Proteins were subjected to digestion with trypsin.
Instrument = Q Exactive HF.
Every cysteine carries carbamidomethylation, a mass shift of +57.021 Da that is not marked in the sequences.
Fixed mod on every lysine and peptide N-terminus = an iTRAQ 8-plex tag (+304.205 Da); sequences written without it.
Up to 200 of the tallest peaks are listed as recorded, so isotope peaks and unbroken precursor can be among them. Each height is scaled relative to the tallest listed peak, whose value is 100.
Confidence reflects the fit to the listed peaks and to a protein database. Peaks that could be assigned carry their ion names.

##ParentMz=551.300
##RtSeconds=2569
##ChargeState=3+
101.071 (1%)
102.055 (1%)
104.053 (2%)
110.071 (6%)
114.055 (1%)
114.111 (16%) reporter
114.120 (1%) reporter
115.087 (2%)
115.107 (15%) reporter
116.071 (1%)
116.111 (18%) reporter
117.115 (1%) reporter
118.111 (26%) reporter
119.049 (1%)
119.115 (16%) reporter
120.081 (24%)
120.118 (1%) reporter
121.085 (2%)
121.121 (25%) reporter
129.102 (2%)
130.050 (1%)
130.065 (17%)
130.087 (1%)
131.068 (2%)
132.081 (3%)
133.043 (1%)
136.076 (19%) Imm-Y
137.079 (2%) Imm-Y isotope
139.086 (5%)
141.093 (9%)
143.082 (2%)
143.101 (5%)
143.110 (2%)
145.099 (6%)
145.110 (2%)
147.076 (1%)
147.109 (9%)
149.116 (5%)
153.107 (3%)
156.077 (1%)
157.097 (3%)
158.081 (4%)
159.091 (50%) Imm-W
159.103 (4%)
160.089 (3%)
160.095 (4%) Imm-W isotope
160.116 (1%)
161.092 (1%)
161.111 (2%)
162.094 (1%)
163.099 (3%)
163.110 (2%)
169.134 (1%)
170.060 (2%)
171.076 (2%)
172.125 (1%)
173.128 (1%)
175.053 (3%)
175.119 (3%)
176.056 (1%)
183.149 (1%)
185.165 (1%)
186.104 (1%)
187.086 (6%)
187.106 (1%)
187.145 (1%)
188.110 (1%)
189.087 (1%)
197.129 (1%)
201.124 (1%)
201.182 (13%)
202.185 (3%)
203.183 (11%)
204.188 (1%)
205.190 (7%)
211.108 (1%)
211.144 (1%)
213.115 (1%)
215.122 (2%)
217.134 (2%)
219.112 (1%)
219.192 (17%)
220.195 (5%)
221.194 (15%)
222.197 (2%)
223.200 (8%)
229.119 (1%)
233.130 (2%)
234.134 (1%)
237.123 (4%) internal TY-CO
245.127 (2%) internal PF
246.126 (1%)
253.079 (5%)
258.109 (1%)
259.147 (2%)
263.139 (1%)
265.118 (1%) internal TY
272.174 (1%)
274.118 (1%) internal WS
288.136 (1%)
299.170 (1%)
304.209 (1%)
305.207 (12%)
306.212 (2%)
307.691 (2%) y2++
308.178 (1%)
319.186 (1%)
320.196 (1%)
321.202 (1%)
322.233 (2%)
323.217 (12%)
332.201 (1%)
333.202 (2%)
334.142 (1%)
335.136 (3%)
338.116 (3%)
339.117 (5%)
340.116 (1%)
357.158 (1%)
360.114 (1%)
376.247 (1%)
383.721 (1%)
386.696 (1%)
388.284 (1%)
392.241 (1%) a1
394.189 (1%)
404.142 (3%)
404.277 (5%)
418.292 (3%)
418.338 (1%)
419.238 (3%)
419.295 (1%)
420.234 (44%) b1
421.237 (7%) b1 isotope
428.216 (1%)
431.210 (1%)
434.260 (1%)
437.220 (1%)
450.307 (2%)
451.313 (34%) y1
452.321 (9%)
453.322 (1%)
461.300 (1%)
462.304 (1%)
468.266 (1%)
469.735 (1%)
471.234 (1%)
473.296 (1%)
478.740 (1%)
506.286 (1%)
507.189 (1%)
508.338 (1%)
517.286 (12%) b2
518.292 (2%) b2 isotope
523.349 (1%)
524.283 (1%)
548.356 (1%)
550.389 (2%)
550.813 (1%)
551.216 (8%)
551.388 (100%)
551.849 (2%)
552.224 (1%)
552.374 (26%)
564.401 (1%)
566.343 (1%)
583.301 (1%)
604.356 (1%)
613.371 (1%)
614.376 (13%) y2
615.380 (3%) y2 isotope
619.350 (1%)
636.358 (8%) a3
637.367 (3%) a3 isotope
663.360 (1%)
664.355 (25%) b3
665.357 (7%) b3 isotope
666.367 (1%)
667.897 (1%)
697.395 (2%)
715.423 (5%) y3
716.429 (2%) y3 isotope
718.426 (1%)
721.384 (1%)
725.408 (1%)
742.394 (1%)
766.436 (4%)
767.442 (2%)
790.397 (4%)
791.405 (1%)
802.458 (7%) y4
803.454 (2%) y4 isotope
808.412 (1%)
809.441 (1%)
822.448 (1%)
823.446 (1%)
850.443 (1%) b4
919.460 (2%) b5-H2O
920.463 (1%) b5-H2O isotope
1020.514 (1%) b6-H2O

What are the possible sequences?
DPFWSTYK
Match confidence: secure
Alternatives: n/a

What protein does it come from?
FAD-binding PCMH-type domain-containing protein (C7M84_017304, A0A3R7PZQ0), residues 1108 to 1115 (not unique: other genes encoding it, 1).

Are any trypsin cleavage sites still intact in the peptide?
Zero.

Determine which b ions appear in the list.
b1, b2, b3 and b4.

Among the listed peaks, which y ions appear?
y1, y2, y3 and y4.